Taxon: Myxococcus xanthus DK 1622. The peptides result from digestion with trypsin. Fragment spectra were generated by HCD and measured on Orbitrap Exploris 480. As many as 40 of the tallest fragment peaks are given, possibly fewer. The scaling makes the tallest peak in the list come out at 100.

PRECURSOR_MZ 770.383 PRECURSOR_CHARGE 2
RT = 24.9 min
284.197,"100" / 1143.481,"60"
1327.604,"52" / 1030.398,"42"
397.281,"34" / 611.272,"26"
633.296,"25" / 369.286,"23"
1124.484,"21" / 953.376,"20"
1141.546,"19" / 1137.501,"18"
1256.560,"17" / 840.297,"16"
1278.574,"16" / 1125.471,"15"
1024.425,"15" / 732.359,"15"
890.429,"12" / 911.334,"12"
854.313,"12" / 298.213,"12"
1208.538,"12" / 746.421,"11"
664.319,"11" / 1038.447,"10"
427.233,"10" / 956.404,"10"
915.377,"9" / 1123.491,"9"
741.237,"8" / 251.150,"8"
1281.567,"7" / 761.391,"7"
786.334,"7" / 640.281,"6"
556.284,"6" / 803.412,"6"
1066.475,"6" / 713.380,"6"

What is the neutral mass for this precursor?
1538.751 Da, found by subtracting 1.00728 from the m/z and multiplying the difference by 2.

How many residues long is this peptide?
Peptide length = 14 residues.

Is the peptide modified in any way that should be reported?
No modification to report.

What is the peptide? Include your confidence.
VIAIIDEDDEHVAT
How sure: almost certain, 99%

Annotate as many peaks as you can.
284.197 = b3+; 298.213 = internal IAI; 369.286 = a4+; 397.281 = b4+; 427.233 = y4+; 786.334 = y7+; 915.377 = y8+; 1030.398 = y9+; 1125.471 = y10-H2O+; 1143.481 = y10+; 1256.560 = y11+; 1327.604 = y12+

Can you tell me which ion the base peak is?
m/z 284.197 is b3+: the first 3 residues (VIA), charge 1+.

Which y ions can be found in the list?
y4, y7, y8, y9, y10, y11 and y12.